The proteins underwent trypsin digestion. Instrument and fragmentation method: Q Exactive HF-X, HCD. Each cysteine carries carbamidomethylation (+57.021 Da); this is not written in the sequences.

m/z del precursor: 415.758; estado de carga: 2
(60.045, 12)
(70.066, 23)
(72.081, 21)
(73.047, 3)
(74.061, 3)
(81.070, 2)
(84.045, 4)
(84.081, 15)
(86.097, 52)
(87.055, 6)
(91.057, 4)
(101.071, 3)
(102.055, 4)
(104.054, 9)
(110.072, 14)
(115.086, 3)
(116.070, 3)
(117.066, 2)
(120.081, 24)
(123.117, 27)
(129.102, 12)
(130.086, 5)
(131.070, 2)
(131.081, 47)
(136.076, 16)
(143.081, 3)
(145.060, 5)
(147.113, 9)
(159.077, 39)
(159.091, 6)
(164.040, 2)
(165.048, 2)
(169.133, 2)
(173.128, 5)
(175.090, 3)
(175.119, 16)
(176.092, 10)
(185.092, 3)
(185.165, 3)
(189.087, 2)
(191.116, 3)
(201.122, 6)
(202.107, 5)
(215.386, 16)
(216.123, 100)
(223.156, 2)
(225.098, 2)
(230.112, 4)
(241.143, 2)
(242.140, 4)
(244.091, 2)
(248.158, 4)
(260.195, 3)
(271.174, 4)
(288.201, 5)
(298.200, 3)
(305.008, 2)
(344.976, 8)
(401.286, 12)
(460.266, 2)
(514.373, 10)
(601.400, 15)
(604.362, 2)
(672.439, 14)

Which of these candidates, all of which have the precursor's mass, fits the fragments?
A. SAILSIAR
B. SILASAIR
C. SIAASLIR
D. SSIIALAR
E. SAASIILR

Selected: E, SAASIILR. The b and y ions that match come to 3 for A, 3 for B, 4 for C, 1 for D and 8 for E.

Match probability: 0.99
Peak labels:
60.045	a1
86.097	immonium L/I
131.081	a2
159.077	b2
175.119	y1
230.112	b3
271.174	y2-17
288.201	y2
401.286	y3
514.373	y4
601.400	y5
672.439	y6